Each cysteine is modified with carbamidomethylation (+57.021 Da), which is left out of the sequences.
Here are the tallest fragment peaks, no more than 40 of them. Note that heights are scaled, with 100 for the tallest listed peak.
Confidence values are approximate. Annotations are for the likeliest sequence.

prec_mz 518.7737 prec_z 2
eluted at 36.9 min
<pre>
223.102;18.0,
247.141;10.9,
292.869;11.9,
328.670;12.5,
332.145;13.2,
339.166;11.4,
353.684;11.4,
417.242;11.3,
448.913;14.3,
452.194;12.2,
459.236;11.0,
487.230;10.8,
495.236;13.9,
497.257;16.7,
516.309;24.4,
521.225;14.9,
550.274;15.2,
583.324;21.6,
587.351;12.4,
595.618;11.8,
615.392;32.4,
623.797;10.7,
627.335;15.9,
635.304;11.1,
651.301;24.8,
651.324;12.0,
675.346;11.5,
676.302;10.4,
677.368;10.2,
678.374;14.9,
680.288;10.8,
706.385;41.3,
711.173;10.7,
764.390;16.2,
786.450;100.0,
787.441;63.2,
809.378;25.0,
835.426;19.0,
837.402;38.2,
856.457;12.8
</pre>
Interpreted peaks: y3 +ELR (417.242); y4 +V (516.309); y5 +V (615.392); y7 +GN (786.450); b5 (521.225); a2 (223.102)
Sequence: SYGNVVELR
Estimated confidence: probable, 95%
Chemical formula: C45H73N13O15; Monoisotopic mass: 1035.5349 Da; Error: -2.0 ppm; Matched intensity: 26%; Backbone bonds with an ion: 4 of 8; Protein match: Ras GTPase-activating protein-binding protein 1 (G3BP1, Q13283); Protein positions: 362-370; Species: Homo sapiens; Specificity: one end was not made by the enzyme

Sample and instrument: Derived from Homo sapiens. The study asks which C-terminal tail residues of glucagon-family class B1 GPCRs (GCGR, GIPR, GLP-1R) become phosphorylated after agonist stimulation. In this bottom-up dataset, HEK293-derived cells transiently expressing FLAG-tagged GCGR or GIPR were stimulated for 10 min with 1 µM native peptide agonist or DMSO vehicle. In a further GCGR experiment, cells were treated with a biotinylated agonist or antagonist and the receptor was enriched on streptavidin. Receptors were immunoprecipitated or enriched and digested with trypsin for phosphopeptide quantification. Sample conditions: strain: FreeStyle 293-F; material: cells; treatment: biotinylated GCGR agonist; dose: 1 µM; time: 10 min. Cleaved with trypsin.